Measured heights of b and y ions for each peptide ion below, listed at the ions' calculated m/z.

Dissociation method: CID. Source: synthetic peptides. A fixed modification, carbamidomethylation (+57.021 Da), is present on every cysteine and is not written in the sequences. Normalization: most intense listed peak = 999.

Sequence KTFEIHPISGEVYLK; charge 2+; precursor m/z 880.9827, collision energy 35
• 1632.863: 39 = y14
• 1614.853: 101 = b14
• 1531.816: 34 = y13
• 1501.769: 123 = b13
• 1384.747: 32 = y12
• 1338.705: 122 = b12
• 1255.704: 136 = y11
• 1239.637: 126 = b11
• 1142.620: 545 = y10
• 1110.594: 36 = b10
• 1053.573: 36 = b9
• 1005.562: 999 = y9
• 966.541: 115 = b8
• 908.509: 72 = y8
• 853.457: 343 = b7
• 816.935: 566 = y14^2+
• 807.930: 274 = b14^2+
• 795.425: 269 = y7
• 766.411: 183 = y13^2+
• 756.404: 575 = b6
• 751.388: 195 = b13^2+
• 708.393: 103 = y6
• 692.877: 72 = y12^2+
• 669.856: 85 = b12^2+
• 651.371: 45 = y5
• 628.356: 51 = y11^2+
• 620.322: 124 = b11^2+
• 619.345: 219 = b5
• 571.814: 64 = y10^2+
• 555.801: 40 = b10^2+
• 527.290: 85 = b9^2+
• 522.329: 104 = y4
• 506.261: 75 = b4
• 503.284: 26 = y9^2+
• 427.232: 11 = b7^2+
• 423.260: 60 = y3
• 398.216: 8 = y7^2+
• 377.218: 18 = b3
• 260.197: 17 = y2

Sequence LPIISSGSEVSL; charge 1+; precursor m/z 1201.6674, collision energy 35
• 1088.583: 41 = y11
• 1070.573: 258 = b11
• 991.531: 13 = y10
• 983.541: 999 = b10
• 884.472: 359 = b9
• 878.447: 84 = y9
• 765.362: 101 = y8
• 755.430: 91 = b8
• 678.330: 27 = y7
• 668.398: 44 = b7
• 611.376: 51 = b6
• 591.298: 11 = y6
• 534.277: 17 = y5
• 524.344: 40 = b5
• 447.245: 4 = y4
• 437.312: 46 = b4

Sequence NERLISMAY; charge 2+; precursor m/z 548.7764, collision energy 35
• 982.503: 8 = y8
• 915.472: 608 = b8
• 853.460: 56 = y7
• 844.435: 250 = b7
• 713.394: 71 = b6
• 697.359: 47 = y6
• 626.362: 399 = b5
• 584.275: 26 = y5
• 513.278: 85 = b4
• 491.755: 77 = y8^2+
• 471.191: 293 = y4
• 458.239: 999 = b8^2+
• 427.234: 56 = y7^2+
• 422.721: 98 = b7^2+
• 400.194: 84 = b3
• 384.159: 86 = y3
• 357.201: 10 = b6^2+
• 257.143: 7 = b4^2+
• 253.118: 225 = y2
• 244.093: 10 = b2
• 182.081: 329 = y1

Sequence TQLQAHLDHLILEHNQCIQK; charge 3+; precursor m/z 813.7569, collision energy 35
• 1763.919: 4 = b15
• 1649.876: 2 = b14
• 1647.827: 2 = y13
• 1532.800: 23 = y12
• 1512.817: 85 = b13
• 1395.741: 19 = y11
• 1383.774: 40 = b12
• 1282.657: 115 = y10
• 1270.690: 100 = b11
• 1169.608: 297 = y19^2+
• 1169.573: 297 = y9
• 1157.606: 107 = b10
• 1105.579: 999 = y18^2+
• 1056.489: 255 = y8
• 1049.036: 400 = y17^2+
• 1044.522: 98 = b9
• 1026.508: 184 = b17^2+
• 949.489: 729 = y15^2+
• 927.447: 338 = y7
• 907.463: 198 = b8
• 882.463: 177 = b15^2+
• 880.959: 258 = y14^2+
• 825.442: 67 = b14^2+
• 824.417: 73 = y13^2+
• 792.436: 177 = b7
• 790.388: 367 = y6
• 766.904: 355 = y12^2+
• 756.912: 306 = b13^2+
• 698.374: 81 = y11^2+
• 692.391: 243 = b12^2+
• 679.352: 160 = b6
• 676.345: 154 = y5
• 641.832: 84 = y10^2+
• 635.849: 336 = b11^2+
• 585.290: 147 = y9^2+
• 579.307: 367 = b10^2+
• 548.286: 99 = y4
• 542.293: 70 = b5
• 528.748: 34 = y8^2+
• 522.765: 133 = b9^2+
• 471.256: 32 = b4
• 464.227: 172 = y7^2+
• 454.235: 25 = b8^2+
• 396.722: 14 = b7^2+
• 388.255: 37 = y3
• 343.198: 67 = b3
• 340.180: 15 = b6^2+
• 275.171: 38 = y2
• 230.114: 44 = b2

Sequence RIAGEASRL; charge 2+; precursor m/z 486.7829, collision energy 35
• 841.464: 3 = b8
• 816.457: 415 = y8
• 703.373: 614 = y7
• 685.363: 396 = b7
• 632.336: 115 = y6
• 598.331: 428 = b6
• 575.315: 23 = y5
• 527.294: 999 = b5
• 446.272: 752 = y4
• 421.236: 788 = b8^2+
• 398.251: 106 = b4
• 375.235: 28 = y3
• 352.190: 1 = y7^2+
• 343.185: 32 = b7^2+
• 341.230: 106 = b3
• 299.669: 16 = b6^2+
• 288.203: 22 = y2
• 288.161: 22 = y5^2+
• 270.192: 62 = b2
• 264.150: 4 = b5^2+

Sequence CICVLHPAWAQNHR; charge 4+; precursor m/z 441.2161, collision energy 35
• 979.486: 8 = y8
• 882.433: 1 = y7
• 811.396: 20 = y6
• 801.410: 1 = y13^2+
• 794.369: 6 = b13^2+
• 783.364: 28 = b6
• 744.867: 13 = y12^2+
• 664.852: 19 = y11^2+
• 646.305: 24 = b5
• 625.316: 28 = y5
• 615.318: 99 = y10^2+
• 604.789: 66 = b10^2+
• 569.270: 22 = b9^2+
• 558.776: 64 = y9^2+
• 554.279: 33 = y4
• 534.609: 81 = y13^3+
• 533.221: 32 = b4
• 529.915: 25 = b13^3+
• 496.914: 999 = y12^3+
• 490.246: 420 = y8^2+
• 476.231: 17 = b8^2+
• 441.720: 3 = y7^2+
• 440.712: 2 = b7^2+
• 426.221: 124 = y3
• 410.548: 115 = y10^3+
• 406.202: 55 = y6^2+
• 392.186: 116 = b6^2+
• 372.853: 97 = y9^3+
• 327.167: 223 = y8^3+
• 313.162: 22 = y5^2+
• 312.178: 32 = y2
• 294.816: 23 = y7^3+
• 277.643: 15 = y4^2+
• 274.122: 85 = b2
• 271.137: 4 = y6^3+
• 209.110: 4 = y5^3+
• 175.119: 22 = y1
• 156.593: 2 = y2^2+
• 142.745: 3 = y3^3+

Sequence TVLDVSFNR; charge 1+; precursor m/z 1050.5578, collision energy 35
• 949.510: 7 = y8
• 876.446: 5 = b8
• 850.442: 17 = y7
• 762.403: 4 = b7
• 737.358: 51 = y6
• 622.331: 999 = y5
• 615.335: 10 = b6
• 528.303: 7 = b5
• 523.262: 47 = y4
• 436.230: 17 = y3
• 429.234: 25 = b4
• 314.207: 1 = b3